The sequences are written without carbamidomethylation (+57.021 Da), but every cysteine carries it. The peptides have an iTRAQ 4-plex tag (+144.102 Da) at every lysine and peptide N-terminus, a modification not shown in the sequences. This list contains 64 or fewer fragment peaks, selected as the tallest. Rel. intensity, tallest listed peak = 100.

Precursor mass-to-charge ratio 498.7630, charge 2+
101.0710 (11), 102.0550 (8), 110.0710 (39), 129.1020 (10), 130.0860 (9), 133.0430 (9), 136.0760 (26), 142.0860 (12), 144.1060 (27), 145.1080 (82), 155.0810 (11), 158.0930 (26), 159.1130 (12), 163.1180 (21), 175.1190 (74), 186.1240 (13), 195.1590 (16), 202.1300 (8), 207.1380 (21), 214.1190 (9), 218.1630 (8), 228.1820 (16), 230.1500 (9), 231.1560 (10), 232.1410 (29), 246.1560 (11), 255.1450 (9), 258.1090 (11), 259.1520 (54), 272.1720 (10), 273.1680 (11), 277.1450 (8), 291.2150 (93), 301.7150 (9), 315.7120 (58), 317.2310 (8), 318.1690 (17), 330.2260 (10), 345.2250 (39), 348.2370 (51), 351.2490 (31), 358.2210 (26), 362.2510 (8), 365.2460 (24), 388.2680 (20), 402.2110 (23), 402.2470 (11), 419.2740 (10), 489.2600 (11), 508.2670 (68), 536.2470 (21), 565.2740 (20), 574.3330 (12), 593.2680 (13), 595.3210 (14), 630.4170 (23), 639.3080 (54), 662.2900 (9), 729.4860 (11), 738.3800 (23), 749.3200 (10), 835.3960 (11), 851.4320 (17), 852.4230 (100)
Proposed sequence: GAEYVSAR [strong, 90%]
Elemental formula: C40[13C]3H69N12[15N]O14 | Monoisotopic mass: 995.5158 Da | Mass error: -4.4 ppm | Matched intensity: 20% | Backbone bonds with an ion: 6 of 7 | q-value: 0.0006 | Source protein: Splicing factor 3B subunit 1 (Sf3b1, Q99NB9) | Position in protein: 1046-1053 | Protein's organism: Mus musculus
Interpreted peaks:
mz,ion
102.0550,imm(E)
136.0760,imm(Y)
145.1080,whole tag
158.0930,y1-NH3
175.1190,y1
202.1300,b1
246.1560,y2
273.1680,b2
402.2110,b3
565.2740,b4
595.3210,y5

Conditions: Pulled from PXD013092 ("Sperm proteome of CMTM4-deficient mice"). Organism of origin: Mus musculus. Experimental condition: material: sperm; itraq mix: Cmtm4 knockout and wild type. Protease for the digest: trypsin. Instrument for these spectra: Q Exactive.